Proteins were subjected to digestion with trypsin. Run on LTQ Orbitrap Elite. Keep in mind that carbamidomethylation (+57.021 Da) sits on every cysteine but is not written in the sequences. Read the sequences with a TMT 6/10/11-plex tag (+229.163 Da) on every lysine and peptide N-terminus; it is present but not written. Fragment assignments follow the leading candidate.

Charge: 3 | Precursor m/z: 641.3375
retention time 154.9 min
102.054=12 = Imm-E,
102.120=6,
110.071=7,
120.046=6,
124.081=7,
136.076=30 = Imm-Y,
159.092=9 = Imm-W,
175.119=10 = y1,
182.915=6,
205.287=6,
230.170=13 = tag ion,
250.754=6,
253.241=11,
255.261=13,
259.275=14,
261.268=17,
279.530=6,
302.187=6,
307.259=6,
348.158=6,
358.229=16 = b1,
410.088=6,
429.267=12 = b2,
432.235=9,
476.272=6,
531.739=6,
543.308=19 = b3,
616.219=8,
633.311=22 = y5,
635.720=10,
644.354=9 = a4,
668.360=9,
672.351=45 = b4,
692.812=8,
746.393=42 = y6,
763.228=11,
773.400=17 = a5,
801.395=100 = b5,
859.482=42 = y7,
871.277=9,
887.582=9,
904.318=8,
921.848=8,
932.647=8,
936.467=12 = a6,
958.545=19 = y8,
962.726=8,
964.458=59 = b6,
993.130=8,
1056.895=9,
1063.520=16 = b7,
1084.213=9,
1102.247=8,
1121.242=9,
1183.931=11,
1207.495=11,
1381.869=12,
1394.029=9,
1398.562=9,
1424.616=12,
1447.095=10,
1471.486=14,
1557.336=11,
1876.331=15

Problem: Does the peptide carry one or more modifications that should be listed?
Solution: No modification to report.

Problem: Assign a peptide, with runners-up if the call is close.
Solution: QANEEYVILANSWR
Confidence: high
Lower-ranked matches: none

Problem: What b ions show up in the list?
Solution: b1, b2, b3, b4, b5, b6 and b7.

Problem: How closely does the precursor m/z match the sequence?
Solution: Theoretical m/z 641.3372; mass error +0.5 ppm.